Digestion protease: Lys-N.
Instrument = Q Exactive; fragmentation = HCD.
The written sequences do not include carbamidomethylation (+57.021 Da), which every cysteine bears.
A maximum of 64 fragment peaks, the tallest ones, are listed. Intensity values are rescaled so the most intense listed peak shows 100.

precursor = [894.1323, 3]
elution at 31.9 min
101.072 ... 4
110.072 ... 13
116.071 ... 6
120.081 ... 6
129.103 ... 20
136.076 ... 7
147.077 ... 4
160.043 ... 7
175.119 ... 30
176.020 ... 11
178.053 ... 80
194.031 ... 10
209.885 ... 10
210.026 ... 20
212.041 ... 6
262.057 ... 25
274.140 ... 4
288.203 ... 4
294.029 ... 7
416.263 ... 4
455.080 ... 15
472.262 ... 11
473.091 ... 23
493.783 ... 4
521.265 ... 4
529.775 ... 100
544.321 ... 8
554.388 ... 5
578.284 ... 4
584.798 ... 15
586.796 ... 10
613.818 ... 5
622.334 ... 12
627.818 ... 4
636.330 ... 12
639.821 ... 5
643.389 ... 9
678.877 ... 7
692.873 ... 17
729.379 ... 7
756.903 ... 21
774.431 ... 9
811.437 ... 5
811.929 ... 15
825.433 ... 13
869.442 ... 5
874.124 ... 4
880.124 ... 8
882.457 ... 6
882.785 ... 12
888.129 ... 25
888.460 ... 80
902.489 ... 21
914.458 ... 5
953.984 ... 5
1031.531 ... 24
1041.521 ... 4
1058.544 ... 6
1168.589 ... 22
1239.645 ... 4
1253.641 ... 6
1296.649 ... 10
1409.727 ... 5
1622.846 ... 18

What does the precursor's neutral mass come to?
2679.375 Da = 3 × (m/z − 1.00728).

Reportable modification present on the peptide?
No modification to report.

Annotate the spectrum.
529.775 b8++
888.460 precursor-NH3+++
175.119 y1
888.129 precursor-H2O+++
1031.531 y8
1168.589 y9
902.489 y7
756.903 b12++
1622.846 y13
692.873 b11++
584.798 y9++
811.929 y13++
110.072 imm H
825.433 b13++
636.330 b10++
472.262 b7++
586.796 b9++
1296.649 y10
774.431 y6
643.389 y5
544.321 y4
1058.544 b8
1253.641 b20++
869.442 y14++
1409.727 y11
554.388 b4
639.821 y10-H2O++
953.984 b15++
521.265 b8-NH3++
627.818 b10-NH3++
101.072 imm Q
578.284 b9-NH3++
1041.521 b8-NH3
416.263 y3
288.203 y2

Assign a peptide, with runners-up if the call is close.
KLRREMEDNVLQHEQMVQQLR
Posterior probability: 99%
Lower-ranked matches: none close

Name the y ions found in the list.
y1, y2, y3, y4, y5, y6, y7, y8, y9, y10, y11, y13 and y14.

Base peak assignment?
Peak m/z 529.775 -> b8++: the first 8 residues (KLRREMED), charge 2+.

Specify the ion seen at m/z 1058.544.
The peak at m/z 1058.544 belongs to b8, i.e. the first 8 residues (KLRREMED), charge 1+.